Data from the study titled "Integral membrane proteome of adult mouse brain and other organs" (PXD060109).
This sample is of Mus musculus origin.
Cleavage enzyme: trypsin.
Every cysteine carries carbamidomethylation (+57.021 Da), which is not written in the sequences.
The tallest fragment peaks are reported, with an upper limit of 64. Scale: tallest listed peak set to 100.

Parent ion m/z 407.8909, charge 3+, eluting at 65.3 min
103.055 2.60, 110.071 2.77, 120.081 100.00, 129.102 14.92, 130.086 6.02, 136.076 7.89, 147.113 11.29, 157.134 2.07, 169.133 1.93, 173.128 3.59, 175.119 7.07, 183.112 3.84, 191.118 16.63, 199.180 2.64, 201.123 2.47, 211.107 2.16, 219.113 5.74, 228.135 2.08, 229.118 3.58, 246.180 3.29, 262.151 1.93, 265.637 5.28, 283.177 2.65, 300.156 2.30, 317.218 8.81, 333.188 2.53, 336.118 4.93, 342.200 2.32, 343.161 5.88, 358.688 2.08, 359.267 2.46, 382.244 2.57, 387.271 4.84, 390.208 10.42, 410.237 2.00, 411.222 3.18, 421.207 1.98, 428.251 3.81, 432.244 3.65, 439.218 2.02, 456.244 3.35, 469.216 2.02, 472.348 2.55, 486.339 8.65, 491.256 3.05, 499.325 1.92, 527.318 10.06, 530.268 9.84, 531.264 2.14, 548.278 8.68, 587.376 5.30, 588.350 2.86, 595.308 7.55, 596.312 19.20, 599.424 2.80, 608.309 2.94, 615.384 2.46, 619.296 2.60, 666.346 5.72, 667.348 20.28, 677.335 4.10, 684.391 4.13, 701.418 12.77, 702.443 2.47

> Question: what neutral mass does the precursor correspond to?
1220.651 Da, obtained as 3 × (m/z − 1.00728).

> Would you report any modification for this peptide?
No, none.

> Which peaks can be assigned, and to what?
175.119 y1 +R; 262.151 y2 +S; 333.188 y3 +A; 390.208 y4 +G; 491.256 y5 +T; 548.278 y6 +G; 428.251 b4; 527.318 b5 +V; 530.268 y6-H2O; 265.637 y6-H2O++; 677.335 y7-H2O; 183.112 b2-NH3; 410.237 b4-H2O; 411.222 b4-NH3; 499.325 a5; 201.123 int. LD-CO; 229.118 int. LD; 300.156 int. ALD; 120.081 imm F

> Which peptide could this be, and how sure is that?
KALDVFGTGASR
Assignment confidence: firm, 99%
Apparently also in the isolation window: FAYDGLK (2+, m/z 407.21): 147.113 y1; 219.113 b2; 317.218 y3; 432.244 y4; 595.308 y5; 666.346 y6